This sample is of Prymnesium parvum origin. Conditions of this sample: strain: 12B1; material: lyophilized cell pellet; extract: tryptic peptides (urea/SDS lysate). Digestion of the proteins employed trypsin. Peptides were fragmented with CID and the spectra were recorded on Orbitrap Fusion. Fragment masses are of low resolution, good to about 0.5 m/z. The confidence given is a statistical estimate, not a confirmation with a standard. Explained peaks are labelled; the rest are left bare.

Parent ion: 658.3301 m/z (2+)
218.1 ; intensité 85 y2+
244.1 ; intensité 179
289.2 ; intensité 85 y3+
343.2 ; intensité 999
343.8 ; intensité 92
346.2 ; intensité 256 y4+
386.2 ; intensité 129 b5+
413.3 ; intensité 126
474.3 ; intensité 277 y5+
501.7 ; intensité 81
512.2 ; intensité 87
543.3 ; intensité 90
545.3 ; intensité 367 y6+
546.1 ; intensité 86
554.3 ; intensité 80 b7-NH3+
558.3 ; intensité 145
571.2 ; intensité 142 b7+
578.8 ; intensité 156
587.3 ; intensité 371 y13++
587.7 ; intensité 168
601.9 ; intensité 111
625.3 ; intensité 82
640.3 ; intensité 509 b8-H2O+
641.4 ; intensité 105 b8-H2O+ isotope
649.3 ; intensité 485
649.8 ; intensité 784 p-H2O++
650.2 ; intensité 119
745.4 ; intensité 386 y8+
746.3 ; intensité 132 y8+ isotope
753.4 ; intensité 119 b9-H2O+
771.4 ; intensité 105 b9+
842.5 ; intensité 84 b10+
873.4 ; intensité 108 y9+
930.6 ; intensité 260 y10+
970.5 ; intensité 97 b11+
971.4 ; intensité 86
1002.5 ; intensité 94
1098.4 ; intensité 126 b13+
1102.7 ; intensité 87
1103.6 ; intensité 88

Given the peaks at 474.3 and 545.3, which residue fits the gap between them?
gap=71.0; residue=alanine (A); residue mass=71.0

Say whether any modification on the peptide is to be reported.
No, there is none to report.

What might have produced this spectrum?
AAAGDGQSLAQGAAK [99%]

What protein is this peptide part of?
DUF445 domain-containing protein (AB1Y20_002438, A0AB34JBQ8), residues 149 to 163.

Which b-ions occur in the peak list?
b5, b7, b9, b10, b11 and b13.